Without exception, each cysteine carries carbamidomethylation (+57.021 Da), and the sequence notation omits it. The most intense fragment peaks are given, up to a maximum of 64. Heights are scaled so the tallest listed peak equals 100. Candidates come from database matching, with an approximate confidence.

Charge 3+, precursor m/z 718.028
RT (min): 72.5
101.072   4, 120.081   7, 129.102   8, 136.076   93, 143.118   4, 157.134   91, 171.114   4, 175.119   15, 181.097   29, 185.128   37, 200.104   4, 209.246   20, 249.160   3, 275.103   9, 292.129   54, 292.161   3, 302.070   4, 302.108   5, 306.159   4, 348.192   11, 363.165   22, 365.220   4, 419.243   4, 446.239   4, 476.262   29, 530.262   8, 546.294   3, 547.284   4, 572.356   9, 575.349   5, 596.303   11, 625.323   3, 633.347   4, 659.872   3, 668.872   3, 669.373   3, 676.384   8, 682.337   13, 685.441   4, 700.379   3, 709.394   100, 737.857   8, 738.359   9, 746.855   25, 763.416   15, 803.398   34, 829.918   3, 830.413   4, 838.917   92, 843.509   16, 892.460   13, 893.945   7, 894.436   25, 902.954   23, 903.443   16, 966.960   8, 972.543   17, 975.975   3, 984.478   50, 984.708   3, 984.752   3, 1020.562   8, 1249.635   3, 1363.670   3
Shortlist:
- AIYQAIENNDKESTVGLMR (prob. 0.99)
Modified residues: none; Calculated mass: 2151.0630 Da; Explained intensity: 72%; Bonds covered: 14 of 18; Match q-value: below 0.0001; Organism: Liquorilactobacillus hordei; Measured neutral mass: 2151.062 Da
Fragment ions:
101.072   4 [Imm-Q], 120.081   7 [none], 129.102   8 [none], 136.076   93 [Imm-Y], 143.118   4 [int(GL-CO)], 157.134   91 [a2], 171.114   4 [int(GL)], 175.119   15 [y1], 181.097   29 [none], 185.128   37 [b2], 200.104   4 [int(QA)], 209.246   20 [none], 249.160   3 [none], 275.103   9 [none], 292.129   54 [int(YQ)], 292.161   3 [none], 302.070   4 [none], 302.108   5 [none], 306.159   4 [y2], 348.192   11 [b3], 363.165   22 [int(YQA)], 365.220   4 [none], 419.243   4 [y3], 446.239   4 [none], 476.262   29 [y4], 530.262   8 [b5-NH3], 546.294   3 [none], 547.284   4 [b5], 572.356   9 [none], 575.349   5 [none], 596.303   11 [none], 625.323   3 [y11 2+], 633.347   4 [none], 659.872   3 [none], 668.872   3 [none], 669.373   3 [none], 676.384   8 [y6], 682.337   13 [y12 2+], 685.441   4 [none], 700.379   3 [none], 709.394   100 [none], 737.857   8 [y13-H2O 2+], 738.359   9 [y13-H2O 2+ isotope], 746.855   25 [y13 2+], 763.416   15 [y7], 803.398   34 [y14 2+], 829.918   3 [b15-H2O 2+], 830.413   4 [b15-NH3 2+], 838.917   92 [b15 2+], 843.509   16 [none], 892.460   13 [y8], 893.945   7 [y16-H2O 2+], 894.436   25 [y16-NH3 2+], 902.954   23 [y16 2+], 903.443   16 [b8], 966.960   8 [none], 972.543   17 [none], 975.975   3 [y17-NH3 2+], 984.478   50 [y17 2+], 984.708   3 [none], 984.752   3 [none], 1020.562   8 [y9], 1249.635   3 [y11], 1363.670   3 [y12]

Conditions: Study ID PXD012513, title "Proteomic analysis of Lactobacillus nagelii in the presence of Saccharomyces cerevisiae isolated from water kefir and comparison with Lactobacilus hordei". Sample details: organism: Liquorilactobacillus hordei; strain: TMW 1.1822; material: whole culture cells; treatment: none (single culture); time: 10 hour; medium: water kefir medium. The digestion used trypsin. Fragmentation: HCD; instrument: Q Exactive HF.